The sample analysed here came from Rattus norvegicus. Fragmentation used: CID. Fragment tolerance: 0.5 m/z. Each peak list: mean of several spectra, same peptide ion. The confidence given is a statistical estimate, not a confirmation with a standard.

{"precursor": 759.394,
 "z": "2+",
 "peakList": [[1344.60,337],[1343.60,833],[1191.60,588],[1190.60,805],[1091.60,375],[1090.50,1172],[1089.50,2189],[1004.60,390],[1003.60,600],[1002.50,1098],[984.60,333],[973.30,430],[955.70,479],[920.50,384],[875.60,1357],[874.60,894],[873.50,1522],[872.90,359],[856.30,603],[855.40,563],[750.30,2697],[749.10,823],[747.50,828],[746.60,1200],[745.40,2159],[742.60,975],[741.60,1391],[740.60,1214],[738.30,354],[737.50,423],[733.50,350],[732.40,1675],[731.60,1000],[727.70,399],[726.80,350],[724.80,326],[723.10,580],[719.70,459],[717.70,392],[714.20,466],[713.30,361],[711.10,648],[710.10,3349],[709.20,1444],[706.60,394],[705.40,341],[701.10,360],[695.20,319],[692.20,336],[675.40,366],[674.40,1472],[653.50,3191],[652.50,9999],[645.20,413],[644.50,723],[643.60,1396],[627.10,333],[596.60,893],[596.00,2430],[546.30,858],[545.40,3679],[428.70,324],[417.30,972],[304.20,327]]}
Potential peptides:
1. VDLTSEQAEKLER [0.99]
PTMs: none
Explained intensity: 62%
Residues whose order the peaks leave open: none
Matched peaks: y2 +ER at 304.20; y3 +L at 417.30; y4 +K at 545.40; y5 +E at 674.40; y6 +A at 745.40; y7 +Q at 873.50; y8 +E at 1002.50; y9 +S at 1089.50; y10 +T at 1190.60; y10++ at 596.00; y11++ +L at 652.50; y12++ +D at 710.10; b6 at 645.20; b12 at 1343.60; y7-H2O at 855.40; y8-H2O at 984.60; y11-H2O++ at 643.60; precursor-H2O++ at 750.30; y4 M+1 at 546.30; y5 M+1 at 675.40; y6 M+1 at 746.60; y7 M+1 at 874.60; y8 M+1 at 1003.60; y9 M+1 at 1090.50; y10 M+1 at 1191.60; b12 M+1 at 1344.60